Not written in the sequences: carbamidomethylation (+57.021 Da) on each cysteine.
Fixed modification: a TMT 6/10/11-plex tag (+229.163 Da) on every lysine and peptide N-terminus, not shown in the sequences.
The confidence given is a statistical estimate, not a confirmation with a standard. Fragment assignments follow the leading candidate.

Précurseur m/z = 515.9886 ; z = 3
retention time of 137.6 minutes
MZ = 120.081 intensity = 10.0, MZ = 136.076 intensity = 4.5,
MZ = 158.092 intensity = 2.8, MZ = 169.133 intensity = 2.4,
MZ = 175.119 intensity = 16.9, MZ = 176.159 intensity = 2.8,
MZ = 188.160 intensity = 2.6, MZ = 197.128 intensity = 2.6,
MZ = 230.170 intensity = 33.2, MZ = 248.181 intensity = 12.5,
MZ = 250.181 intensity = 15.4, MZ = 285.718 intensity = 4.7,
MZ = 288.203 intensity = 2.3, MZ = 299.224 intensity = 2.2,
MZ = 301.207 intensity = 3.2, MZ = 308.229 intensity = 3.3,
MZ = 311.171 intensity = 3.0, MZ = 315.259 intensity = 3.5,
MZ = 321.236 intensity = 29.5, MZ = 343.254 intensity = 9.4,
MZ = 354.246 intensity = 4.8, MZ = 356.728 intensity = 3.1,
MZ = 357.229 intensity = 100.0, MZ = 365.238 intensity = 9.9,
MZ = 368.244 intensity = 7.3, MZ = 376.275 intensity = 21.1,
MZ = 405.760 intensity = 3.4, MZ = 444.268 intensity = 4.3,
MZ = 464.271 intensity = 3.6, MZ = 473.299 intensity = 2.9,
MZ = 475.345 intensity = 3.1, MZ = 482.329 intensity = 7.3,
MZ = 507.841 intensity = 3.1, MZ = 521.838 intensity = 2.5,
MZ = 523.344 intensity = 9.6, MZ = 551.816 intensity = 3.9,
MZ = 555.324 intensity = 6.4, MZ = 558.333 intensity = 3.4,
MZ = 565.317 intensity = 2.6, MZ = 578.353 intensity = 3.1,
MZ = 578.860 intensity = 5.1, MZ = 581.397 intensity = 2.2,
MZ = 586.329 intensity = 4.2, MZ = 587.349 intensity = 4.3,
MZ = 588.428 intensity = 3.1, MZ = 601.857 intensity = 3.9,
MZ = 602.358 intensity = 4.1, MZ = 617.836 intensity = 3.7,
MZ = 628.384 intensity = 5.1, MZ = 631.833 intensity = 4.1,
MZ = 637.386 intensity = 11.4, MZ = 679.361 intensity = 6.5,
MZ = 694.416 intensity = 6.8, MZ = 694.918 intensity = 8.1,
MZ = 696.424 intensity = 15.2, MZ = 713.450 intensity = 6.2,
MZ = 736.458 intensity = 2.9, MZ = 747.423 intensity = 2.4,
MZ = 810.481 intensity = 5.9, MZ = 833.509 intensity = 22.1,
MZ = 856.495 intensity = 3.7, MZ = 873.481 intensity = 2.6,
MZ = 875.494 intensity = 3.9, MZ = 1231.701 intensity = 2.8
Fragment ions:
* 376.275 = y1
* 523.344 = y2
* 637.386 = y3
* 736.458 = y4
* 833.509 = y5
* 602.358 = y8++
* 343.254 = b1
* 250.181 = b2++
* 713.450 = b4
* 357.229 = b4++
* 405.760 = b5++
* 482.329 = b2-NH3
* 581.397 = b3-NH3
* 696.424 = b4-NH3
* 315.259 = a1
* 169.133 = int. PV-CO
* 197.128 = int. PV
* 311.171 = int. PVN
* 120.081 = imm. F
* 230.170 = cleaved tag
First choice: LRVDPVNFK
ID confidence: very high
Theoretical neutral mass: 1544.9444 Da
Mass error: -0.3 ppm
Bonds covered: 7 of 8
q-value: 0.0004

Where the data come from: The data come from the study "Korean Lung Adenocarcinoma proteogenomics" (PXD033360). The analysed material came from Homo sapiens. The digest was prepared with trypsin. The measurements used Q Exactive as the mass spectrometer and HCD for fragmentation.